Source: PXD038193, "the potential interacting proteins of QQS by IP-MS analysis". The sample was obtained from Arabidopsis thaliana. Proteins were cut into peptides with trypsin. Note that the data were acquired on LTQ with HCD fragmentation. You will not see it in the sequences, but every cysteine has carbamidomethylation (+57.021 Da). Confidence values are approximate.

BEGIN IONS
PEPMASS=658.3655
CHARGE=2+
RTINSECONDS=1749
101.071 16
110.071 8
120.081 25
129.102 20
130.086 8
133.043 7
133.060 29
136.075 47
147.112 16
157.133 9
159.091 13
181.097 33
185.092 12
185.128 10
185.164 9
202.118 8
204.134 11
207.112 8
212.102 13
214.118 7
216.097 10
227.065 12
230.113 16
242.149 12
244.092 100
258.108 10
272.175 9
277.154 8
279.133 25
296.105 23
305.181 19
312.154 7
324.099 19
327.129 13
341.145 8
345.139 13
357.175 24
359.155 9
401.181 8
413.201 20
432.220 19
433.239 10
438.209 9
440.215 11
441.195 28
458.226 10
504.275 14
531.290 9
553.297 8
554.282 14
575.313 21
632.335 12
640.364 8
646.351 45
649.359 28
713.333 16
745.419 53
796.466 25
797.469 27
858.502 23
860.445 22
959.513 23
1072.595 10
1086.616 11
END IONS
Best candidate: QTDLLVAAAQTGK [confident]
PTMs: none
Elemental formula: C56H98N16O20
Mass error: +1.6 ppm
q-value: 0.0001
Precursor neutral mass: 1314.716 Da
Order taken from the database: Q1-T2
Ions assigned:
147.112,y(1)
204.134,y(2)
305.181,y(3)
433.239,y(4)
504.275,y(5)
575.313,y(6)
646.351,y(7)
745.419,y(8)
858.502,y(9)
1086.616,y(11)
230.113,b(2)
345.139,b(3)
458.226,b(4)
129.102,y(1)-H2O
130.086,y(1)-NH3
212.102,b(2)-H2O
327.129,b(3)-H2O
440.215,b(4)-H2O
441.195,b(4)-NH3
553.297,b(5)-H2O
554.282,b(5)-NH3
101.071,a(1)
202.118,a(2)
649.359,precursor-H2O 2+
214.118,internal AAA
242.149,internal VAA
Likely interfering peptide: DQIVDLTVGNNK (2+), giving b(2) 244.092, b(3) 357.175, y(4) 432.220, y(5) 531.290, y(6) 632.335, y(8) 860.445, y(9) 959.513, y(10) 1072.595